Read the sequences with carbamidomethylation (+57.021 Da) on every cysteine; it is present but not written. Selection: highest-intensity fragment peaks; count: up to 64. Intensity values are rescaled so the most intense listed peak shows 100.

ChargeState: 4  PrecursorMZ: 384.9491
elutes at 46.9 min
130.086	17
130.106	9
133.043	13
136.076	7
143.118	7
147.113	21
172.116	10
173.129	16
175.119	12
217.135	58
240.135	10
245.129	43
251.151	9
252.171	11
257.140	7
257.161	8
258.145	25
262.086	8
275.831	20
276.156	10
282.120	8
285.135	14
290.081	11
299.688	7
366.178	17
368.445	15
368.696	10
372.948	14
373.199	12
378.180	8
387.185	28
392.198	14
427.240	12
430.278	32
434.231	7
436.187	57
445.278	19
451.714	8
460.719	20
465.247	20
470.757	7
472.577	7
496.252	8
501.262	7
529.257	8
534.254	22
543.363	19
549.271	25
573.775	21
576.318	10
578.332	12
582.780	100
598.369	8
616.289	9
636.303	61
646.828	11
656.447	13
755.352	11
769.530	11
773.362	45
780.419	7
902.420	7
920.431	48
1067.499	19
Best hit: MIKPFFHSLCEK
Certainty: confident
Formula: C71H109N17O17S2
Monoisotopic mass: 1535.7629 Da
Bonds covered: 10 of 11
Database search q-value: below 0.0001
Neutral mass: 1535.767 Da
Order not fixed by the main ion series: M1-I2
Assignments:
m/z 147.113: y1
m/z 276.156: y2
m/z 436.187: y3
m/z 549.271: y4
m/z 636.303: y5
m/z 773.362: y6
m/z 387.185: y6²⁺
m/z 920.431: y7
m/z 460.719: y7²⁺
m/z 1067.499: y8
m/z 534.254: y8²⁺
m/z 582.780: y9²⁺
m/z 646.828: y10²⁺
m/z 245.129: b2
m/z 130.086: y1-NH3
m/z 258.145: y2-H2O
m/z 755.352: y6-H2O
m/z 378.180: y6-H2O²⁺
m/z 902.420: y7-H2O
m/z 451.714: y7-H2O²⁺
m/z 573.775: y9-H2O²⁺
m/z 217.135: a2
m/z 257.140: int. FH-CO
m/z 262.086: int. CE-CO
m/z 285.135: int. FH
m/z 290.081: int. CE
m/z 392.198: int. PFF
m/z 529.257: int. PFFH
m/z 616.289: int. PFFHS
m/z 133.043: imm(C(cam))
Likely co-fragmented peptide: TSGHLLLGVVR/3 at m/z 384.57, with y1 175.119, y4 430.278, b5 496.252, y5 543.363, y6 656.447, y7 769.530

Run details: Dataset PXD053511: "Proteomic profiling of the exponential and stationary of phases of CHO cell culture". The sample is from Cricetulus griseus. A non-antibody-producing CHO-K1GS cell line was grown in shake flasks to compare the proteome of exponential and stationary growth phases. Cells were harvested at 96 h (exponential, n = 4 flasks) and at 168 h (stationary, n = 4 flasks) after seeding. Sample details: strain: CHO-K1GS (non-antibody producing); material: cell pellet; medium: CD FortiCHO with 4 mM L-glutamine; treatment: cycloheximide before harvest; dose: 100 µg/ml for 5 min; time: 96 h (exponential phase). Enzymatic digestion was performed using trypsin. The spectra come from Orbitrap Eclipse, and fragmentation was by HCD.